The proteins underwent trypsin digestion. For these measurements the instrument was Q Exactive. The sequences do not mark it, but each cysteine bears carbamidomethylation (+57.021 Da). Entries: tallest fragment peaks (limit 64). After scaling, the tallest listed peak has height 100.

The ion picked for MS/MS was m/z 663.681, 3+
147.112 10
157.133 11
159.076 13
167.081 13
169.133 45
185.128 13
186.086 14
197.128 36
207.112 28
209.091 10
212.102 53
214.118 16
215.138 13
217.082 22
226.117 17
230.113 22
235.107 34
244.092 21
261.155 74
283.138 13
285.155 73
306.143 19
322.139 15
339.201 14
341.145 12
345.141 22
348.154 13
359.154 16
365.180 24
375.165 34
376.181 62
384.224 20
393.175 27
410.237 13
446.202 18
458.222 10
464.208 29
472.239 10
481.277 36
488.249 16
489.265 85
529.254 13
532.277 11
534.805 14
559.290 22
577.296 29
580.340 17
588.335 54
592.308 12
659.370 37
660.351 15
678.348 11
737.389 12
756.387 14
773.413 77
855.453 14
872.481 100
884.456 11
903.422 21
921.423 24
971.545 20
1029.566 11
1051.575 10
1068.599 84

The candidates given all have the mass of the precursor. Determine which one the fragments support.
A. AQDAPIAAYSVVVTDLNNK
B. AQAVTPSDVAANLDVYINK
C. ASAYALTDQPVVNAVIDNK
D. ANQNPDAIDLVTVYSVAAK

Option C.

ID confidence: 0.99
Fragment ions: y1 147.11, y2 261.16, y3 376.18, y4 489.27, y5 588.34, y6 659.37, y7 773.41, y8 872.48, y9 971.55, y10 1068.60, y10 2+ 534.81, b2 159.08, b3 230.11, b4 393.18, b5 464.21, b6 577.30, b7 678.35, b9 921.42, y3-NH3 359.15, y4-NH3 472.24, y7-NH3 756.39, y8-NH3 855.45, y10-NH3 1051.58, b3-H2O 212.10, b4-H2O 375.17, b5-H2O 446.20, b6-H2O 559.29, b9-H2O 903.42, a4 365.18, AL-CO internal 157.13, PV-CO internal 169.13, AL internal 185.13, NA internal 186.09, PV internal 197.13, AY-CO internal 207.11, VN internal 214.12, LT internal 215.14, TD internal 217.08, QP internal 226.12, AY internal 235.11, DQ internal 244.09, VNA internal 285.16, AYA internal 306.14, SAY internal 322.14, DQP internal 341.15, TDQ internal 345.14, VVNA internal 384.22, PVVN internal 410.24, LTDQ internal 458.22, PVVNA internal 481.28, PVVNAV internal 580.34